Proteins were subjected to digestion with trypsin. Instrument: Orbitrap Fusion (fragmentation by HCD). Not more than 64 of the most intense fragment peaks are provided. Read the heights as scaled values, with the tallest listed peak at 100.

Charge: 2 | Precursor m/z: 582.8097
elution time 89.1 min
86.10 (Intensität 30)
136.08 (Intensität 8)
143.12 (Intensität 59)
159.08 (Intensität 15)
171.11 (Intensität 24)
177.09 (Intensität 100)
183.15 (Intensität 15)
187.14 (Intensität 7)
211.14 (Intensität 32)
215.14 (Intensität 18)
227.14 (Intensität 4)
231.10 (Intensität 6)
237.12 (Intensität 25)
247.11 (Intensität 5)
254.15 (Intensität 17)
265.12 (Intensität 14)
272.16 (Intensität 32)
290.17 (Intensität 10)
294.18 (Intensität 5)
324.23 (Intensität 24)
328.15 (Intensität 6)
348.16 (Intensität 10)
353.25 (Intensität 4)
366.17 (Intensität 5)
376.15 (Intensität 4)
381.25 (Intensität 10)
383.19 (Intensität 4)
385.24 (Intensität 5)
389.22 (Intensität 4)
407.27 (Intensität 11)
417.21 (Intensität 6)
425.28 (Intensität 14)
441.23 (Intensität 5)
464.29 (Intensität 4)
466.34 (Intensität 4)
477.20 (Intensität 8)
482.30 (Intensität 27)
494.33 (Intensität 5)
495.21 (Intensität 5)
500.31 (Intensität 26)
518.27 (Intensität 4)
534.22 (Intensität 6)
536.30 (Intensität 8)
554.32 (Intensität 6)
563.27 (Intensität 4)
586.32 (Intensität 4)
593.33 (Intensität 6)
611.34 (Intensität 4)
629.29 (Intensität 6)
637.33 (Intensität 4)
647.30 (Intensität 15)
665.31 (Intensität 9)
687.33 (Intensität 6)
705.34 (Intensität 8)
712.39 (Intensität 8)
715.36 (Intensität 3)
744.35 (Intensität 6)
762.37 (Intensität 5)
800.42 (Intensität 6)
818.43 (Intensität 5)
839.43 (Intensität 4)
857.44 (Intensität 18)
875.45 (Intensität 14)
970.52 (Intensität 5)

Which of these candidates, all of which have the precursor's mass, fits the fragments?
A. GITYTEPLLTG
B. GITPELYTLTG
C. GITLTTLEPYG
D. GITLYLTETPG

A: GITYTEPLLTG. The matched b and y ions number 8 for A, 6 for B, 3 for C and 3 for D.

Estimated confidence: very strong
Labelled peaks:
177.09,y2
290.17,y3
500.31,y5
171.11,b2
272.16,b3
665.31,b6
762.37,b7
875.45,b8
159.08,y2-H2O
385.24,y4-H2O
482.30,y5-H2O
611.34,y6-H2O
712.39,y7-H2O
254.15,b3-H2O
417.21,b4-H2O
647.30,b6-H2O
744.35,b7-H2O
857.44,b8-H2O
970.52,b9-H2O
143.12,a2
183.15,int(PL-CO)
187.14,int(IT-CO)
211.14,int(PL)
215.14,int(IT)
231.10,int(TE)
237.12,int(TY-CO)
247.11,int(TY-H2O)
265.12,int(TY)
324.23,int(PLL)
328.15,int(TEP)
348.16,int(TYT-H2O)
366.17,int(TYT)
425.28,int(PLLT)
441.23,int(TEPL)
495.21,int(TYTE)
86.10,L/I immonium
136.08,Y immonium